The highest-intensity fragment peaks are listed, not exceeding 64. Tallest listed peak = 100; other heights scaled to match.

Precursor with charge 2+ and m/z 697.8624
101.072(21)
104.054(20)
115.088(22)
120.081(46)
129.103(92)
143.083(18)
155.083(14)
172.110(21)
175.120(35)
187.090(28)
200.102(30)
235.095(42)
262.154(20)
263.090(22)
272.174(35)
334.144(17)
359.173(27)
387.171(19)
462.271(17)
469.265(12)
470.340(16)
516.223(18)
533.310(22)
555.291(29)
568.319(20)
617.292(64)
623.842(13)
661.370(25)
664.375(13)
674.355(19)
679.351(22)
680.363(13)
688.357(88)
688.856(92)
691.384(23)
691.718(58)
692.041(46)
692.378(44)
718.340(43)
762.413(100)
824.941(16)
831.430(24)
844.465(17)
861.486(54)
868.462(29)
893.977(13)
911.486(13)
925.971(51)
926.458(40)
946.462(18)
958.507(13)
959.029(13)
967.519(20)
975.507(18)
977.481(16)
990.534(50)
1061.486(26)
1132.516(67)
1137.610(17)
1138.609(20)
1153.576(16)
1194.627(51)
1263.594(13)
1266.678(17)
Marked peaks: 175.120 = y1 +R; 262.154 = y2 +S; 462.271 = y4 +TV; 533.310 = y5 +A; 661.370 = y6 +Q; 762.413 = y7 +T; 861.486 = y8 +V; 990.534 = y9 +E; 1137.610 = y10 +F; 1194.627 = y11 +G; 200.102 = b2 +QA; 844.465 = y8-NH3; 387.171 = b4-NH3; 516.223 = b5-NH3; 101.072 = a1; 172.110 = a2; 688.357 = parent-H2O 2+; 688.856 = parent-NH3 2+; 334.144 = GFE internal; 120.081 = imm. F; 1138.609 = y10 13C
Possible peptides:
- QAGFEVTQATVSR as its M+1 isotope, probability 0.90
Modified residues: none
Chemical formula: C59H96N18O21
Calculated monoisotopic mass: 1392.6997 Da
Explained intensity: 40%
Bond coverage: 10 of 12
Probable second peptide in the scan: MMADDLTPEESR, 2+, precursor 697.81. Ions: 263.090 = b2; 617.292 = y5; 718.340 = y6; 831.430 = y7; 946.462 = y8; 1061.486 = y9; 1132.516 = y10

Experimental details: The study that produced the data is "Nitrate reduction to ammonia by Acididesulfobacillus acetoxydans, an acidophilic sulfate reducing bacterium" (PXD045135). Derived from Acididesulfobacillus acetoxydans. Experimental condition: strain: DSM 29876; material: cells; medium: anoxic basal medium with glycerol and yeast extract; time: mid-exponential phase; treatment: sulfate as electron acceptor (20 mM sulfate). The proteins underwent trypsin digestion. Precursors were fragmented using HCD; instrument: Orbitrap Exploris 480.